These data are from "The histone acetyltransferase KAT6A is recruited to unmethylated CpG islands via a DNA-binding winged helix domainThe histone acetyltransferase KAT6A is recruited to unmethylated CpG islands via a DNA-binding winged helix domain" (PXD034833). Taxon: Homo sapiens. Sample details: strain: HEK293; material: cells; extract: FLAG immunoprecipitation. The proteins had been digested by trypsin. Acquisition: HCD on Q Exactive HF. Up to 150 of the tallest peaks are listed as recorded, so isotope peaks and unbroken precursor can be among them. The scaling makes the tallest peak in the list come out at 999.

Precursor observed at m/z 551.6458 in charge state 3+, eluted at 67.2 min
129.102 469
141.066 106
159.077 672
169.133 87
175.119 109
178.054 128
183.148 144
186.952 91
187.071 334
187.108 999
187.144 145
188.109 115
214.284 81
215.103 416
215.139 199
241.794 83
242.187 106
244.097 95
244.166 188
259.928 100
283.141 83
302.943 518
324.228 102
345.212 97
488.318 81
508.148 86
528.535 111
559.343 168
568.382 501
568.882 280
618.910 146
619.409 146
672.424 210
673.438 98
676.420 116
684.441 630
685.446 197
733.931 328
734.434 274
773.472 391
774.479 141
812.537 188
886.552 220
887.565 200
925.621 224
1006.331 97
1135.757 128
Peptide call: DADDTPILKPVSLLR - very strong, 99%
Molecular formula: C73H125N19O24; Matched intensity: 43%; Bond coverage: 9 of 14; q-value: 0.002; Taxon: Homo sapiens; Cleavage: one end was not made by the enzyme
Ions assigned:
mz,ion
159.077,a2
175.119,y1
187.071,b2
324.228,PIL internal
488.318,y4
568.382,y10^2
568.882,y10^2 isotope
618.910,y11^2
619.409,y11^2 isotope
676.420,y12^2
684.441,y6
685.446,y6 isotope
733.931,y13^2
734.434,y13^2 isotope
812.537,y7
925.621,y8
1135.757,y10